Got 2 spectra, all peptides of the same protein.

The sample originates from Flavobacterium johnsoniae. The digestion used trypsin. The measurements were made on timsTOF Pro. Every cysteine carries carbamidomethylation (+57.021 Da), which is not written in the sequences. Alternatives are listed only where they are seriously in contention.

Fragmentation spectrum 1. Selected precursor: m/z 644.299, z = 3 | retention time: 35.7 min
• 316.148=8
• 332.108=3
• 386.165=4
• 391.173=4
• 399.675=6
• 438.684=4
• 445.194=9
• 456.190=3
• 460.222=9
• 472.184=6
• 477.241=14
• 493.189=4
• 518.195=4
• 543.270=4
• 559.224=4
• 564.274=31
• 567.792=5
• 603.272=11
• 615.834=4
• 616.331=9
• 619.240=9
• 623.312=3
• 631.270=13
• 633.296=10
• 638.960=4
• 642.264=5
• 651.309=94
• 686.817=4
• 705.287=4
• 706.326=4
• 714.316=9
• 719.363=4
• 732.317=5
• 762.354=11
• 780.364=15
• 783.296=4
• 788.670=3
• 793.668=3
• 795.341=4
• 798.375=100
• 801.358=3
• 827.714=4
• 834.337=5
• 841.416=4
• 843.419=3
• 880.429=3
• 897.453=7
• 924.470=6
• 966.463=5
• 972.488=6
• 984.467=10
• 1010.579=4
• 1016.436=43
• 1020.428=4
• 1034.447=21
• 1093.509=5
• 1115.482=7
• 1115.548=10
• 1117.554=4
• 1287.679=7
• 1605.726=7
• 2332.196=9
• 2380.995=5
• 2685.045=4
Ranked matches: {"ISDEWTSQSVFSSTSNR": "99%"}
Peak labels:
316.148 b3
332.108 internal SDE
391.173 y7-17^2
445.194 b4
460.222 y4-17
477.241 y4
564.274 y5
631.270 b5
633.296 y6-18
651.309 y6
714.316 b6-18
732.317 b6
780.364 y7-18
798.375 y7
880.429 y8-17
897.453 y8
966.463 y9-18
984.467 y9
1016.436 b9-18
1034.447 b9
1115.482 b10-18

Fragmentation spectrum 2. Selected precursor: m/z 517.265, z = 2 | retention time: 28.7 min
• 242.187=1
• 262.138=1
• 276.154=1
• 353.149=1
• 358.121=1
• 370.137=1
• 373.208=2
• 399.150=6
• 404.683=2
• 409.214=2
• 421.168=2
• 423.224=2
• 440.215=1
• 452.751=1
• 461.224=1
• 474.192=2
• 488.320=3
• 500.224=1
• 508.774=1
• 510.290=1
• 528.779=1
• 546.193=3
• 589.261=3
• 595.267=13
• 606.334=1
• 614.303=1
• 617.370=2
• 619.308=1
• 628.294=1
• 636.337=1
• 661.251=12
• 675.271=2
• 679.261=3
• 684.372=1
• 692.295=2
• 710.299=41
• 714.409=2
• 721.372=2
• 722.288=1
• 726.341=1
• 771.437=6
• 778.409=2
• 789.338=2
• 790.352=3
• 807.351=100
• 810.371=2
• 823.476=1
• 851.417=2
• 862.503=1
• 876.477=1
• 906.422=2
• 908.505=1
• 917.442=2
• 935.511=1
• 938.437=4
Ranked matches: {"LLPGEDFDK": "99%"}
Peak labels:
262.138 y2
399.150 internal PGED
409.214 y3
510.290 b5
692.295 y6-18
710.299 y6
789.338 y7-18
807.351 y7

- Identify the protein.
  Iron complex outermembrane recepter protein (SAMN05444388_11291, A0A1M5TY00).

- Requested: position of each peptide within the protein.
  ISDEWTSQSVFSSTSNR (386-402), LLPGEDFDK (469-477).

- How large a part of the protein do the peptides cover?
  26 of 795 residues covered (3%).